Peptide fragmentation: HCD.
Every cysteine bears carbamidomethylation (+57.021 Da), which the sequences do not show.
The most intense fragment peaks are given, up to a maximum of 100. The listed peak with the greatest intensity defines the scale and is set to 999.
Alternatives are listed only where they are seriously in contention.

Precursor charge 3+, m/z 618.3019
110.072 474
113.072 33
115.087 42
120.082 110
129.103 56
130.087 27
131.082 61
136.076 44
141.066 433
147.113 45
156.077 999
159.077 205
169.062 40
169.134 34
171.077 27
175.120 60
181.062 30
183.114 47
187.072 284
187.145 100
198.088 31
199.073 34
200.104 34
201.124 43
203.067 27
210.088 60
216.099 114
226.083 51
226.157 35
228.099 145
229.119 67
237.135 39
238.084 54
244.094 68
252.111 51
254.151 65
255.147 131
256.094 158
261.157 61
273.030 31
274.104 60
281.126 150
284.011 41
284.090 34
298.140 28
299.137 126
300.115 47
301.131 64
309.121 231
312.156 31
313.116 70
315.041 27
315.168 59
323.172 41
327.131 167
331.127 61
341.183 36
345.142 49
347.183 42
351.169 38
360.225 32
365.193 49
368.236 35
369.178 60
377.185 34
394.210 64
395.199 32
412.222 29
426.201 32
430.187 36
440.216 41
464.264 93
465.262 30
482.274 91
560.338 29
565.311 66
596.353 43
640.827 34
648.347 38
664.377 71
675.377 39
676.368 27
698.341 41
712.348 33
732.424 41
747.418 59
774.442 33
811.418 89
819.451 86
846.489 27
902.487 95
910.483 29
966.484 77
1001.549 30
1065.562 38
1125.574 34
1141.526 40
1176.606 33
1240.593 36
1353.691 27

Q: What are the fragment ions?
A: 156.077 y1 +H, 255.147 y2 +V, 482.274 y4 +NL, 732.424 y6 +LH, 819.451 y7 +S, 966.484 y8 +M(ox), 1065.562 y9 +V, 640.827 y11(2+) +SQ, 698.341 y12(2+) +D, 187.072 b2 +AD, 244.094 b3 +G, 345.142 b4 +T, 237.135 y2-18, 464.264 y4-18, 902.487 y8-64, 169.062 b2-18, 226.083 b3-18, 327.131 b4-18, 440.216 b5-18, 159.077 a2, 216.099 a3, 183.114 internal SL-18, 201.124 internal SL, 203.067 internal DS, 229.119 internal LD, 252.111 internal HN, 256.094 internal DGT-18, 274.104 internal DGT, 313.116 internal DSQ-18, 315.168 internal SQV, 331.127 internal DSQ, 365.193 internal LHN, 110.072 Imm-H

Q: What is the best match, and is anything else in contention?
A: ADGTLDSQVM(ox)SLHNLVH
Probability correct: 99%
Not ruled out: nothing close

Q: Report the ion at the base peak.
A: m/z 156.077 is y1: the last residue (H), charge 1+.

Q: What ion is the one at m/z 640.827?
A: The ion observed at m/z 640.827 is y11(2+). It represents the last 11 residues (SQVMSLHNLVH), charge 2+.